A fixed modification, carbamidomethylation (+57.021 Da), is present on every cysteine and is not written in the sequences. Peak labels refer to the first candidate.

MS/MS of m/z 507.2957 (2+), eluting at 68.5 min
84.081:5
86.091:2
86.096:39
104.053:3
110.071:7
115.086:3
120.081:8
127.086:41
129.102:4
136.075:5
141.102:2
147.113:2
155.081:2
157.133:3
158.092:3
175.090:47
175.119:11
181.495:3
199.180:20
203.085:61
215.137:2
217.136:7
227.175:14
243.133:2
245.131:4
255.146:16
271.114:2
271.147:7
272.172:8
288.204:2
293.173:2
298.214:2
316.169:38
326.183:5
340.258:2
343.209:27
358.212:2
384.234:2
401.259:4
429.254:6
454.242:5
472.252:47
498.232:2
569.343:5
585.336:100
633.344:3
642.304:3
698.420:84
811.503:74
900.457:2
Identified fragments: y1 175.119, y2 272.172, y3 343.209, y4 472.252, y5 585.336, y5++ 293.173, y6 698.420, y7 811.503, b2 203.085, b3 316.169, b4 429.254, y1-NH3 158.092, y2-NH3 255.146, y3-NH3 326.183, y4-H2O 454.242, a2 175.090, a4 401.259, internal-LL-CO 199.180, internal-LE-CO 215.137, internal-ML-CO 217.136, internal-LL 227.175, internal-LE 243.133, internal-ML 245.131, internal-LLL 340.258, imm L/I 86.096, imm M 104.053
Candidate: AMLLLEAPR (very strong)
Mods: none
Formula: C45H80N12O12S
Precursor error: +2.9 ppm
Explained intensity: 84%
Cleavages seen: 7 of 8
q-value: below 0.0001
Organism: Toxoplasma gondii
Observed mass: 1012.577 Da
Stretches of unproven order: A1-M2

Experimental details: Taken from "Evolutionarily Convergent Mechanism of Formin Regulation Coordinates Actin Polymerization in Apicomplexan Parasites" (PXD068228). Organism(s): Toxoplasma gondii ME49. Sample details: strain: ME49; extract: in-gel tryptic digest. Digestion of the proteins employed trypsin. Acquisition was done on Orbitrap Eclipse.